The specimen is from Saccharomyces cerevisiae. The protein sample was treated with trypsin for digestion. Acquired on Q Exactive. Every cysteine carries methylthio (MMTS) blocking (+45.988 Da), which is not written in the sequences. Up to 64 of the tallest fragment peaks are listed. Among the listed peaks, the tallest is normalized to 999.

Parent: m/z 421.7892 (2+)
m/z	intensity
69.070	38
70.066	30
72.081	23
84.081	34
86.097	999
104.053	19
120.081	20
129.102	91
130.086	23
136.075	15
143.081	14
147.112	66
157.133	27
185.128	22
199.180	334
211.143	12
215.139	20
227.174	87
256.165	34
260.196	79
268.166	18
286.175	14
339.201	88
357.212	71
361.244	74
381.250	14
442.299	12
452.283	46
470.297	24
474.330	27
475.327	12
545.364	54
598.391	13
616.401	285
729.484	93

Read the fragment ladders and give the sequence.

Neutral precursor mass: 841.564 Da, from m/z 421.7892 at charge 2+.

y ladder from the C-terminus, baseline water + proton = 19.018:
y1 147.112: +128.094 = K
y2 260.196: +113.084 = L/I
y3 361.244: +101.048 = T
y4 474.330: +113.086 = L/I
y5 545.364: +71.034 = A
y6 616.401: +71.037 = A
y7 729.484: +113.083 = L/I
Delta mass, final y ion to intact peptide (MH+): 113.09 = L/I

The assignment is ILAALTLK, and calculation gives its mass as 841.564 Da. The masses do not tell L from I, so that choice is not read from the ladders.

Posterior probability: 0.99
Peak annotations: 84.081 (immonium K-NH3) | 86.097 (immonium L/I) | 129.102 (y1-H2O) | 130.086 (y1-NH3) | 143.081 (int(AA)) | 147.112 (y1) | 157.133 (int(LA-CO)) | 185.128 (int(LA)) | 199.180 (a2) | 215.139 (int(LT)) | 227.174 (b2) | 256.165 (int(LAA)) | 260.196 (y2) | 268.166 (int(ALT-H2O)) | 286.175 (int(ALT)) | 357.212 (int(AALT)) | 361.244 (y3) | 474.330 (y4) | 545.364 (y5) | 598.391 (y6-H2O) | 616.401 (y6) | 729.484 (y7)